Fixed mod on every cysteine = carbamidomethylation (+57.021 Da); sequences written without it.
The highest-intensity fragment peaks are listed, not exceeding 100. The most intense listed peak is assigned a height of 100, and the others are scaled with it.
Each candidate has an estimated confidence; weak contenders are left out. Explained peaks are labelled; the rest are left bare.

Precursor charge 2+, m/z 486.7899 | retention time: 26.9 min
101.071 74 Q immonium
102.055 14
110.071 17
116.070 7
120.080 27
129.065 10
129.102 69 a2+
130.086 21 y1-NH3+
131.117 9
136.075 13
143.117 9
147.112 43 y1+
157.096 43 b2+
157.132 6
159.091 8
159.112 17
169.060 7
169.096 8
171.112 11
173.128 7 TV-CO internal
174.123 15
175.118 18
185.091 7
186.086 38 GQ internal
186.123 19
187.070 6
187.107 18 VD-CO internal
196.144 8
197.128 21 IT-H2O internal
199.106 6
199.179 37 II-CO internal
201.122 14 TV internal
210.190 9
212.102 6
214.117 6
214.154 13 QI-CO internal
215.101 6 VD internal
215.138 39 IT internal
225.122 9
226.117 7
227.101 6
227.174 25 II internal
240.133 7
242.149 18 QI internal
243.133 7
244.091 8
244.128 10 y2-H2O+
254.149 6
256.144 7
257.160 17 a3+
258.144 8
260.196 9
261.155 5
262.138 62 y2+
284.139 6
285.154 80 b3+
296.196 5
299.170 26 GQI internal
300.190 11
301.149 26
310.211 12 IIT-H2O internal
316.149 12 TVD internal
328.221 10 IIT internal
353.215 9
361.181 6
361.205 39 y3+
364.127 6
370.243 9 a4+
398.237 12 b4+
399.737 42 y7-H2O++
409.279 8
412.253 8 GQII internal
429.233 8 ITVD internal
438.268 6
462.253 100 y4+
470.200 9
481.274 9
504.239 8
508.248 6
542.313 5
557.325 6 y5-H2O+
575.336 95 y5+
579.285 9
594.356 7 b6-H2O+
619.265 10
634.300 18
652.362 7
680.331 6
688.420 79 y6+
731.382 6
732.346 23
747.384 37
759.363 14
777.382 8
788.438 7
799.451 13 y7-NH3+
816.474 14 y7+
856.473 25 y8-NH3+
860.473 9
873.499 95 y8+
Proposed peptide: VGQIITVDK, probability 0.99
Modifications: none
Chemical formula: C43H77N11O14
Theoretical neutral mass: 971.5651 Da
Precursor mass error: +0.1 ppm
Backbone bonds with an ion: 8 of 8
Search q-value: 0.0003
Residues the ladder does not order: none

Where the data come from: The sample under study is from Actinia fragacea. SDT lysis with sonication (tissues homogenised), FASP with trypsin digestion, C18 desalting; nano-LC-MS/MS on PepMap C18 column, Q Exactive HF, positive mode, data-dependent top-15 acquisition. The sample: extract: SDT buffer protein extract, trypsin digest. Digest: trypsin. Data acquired on Q Exactive HF.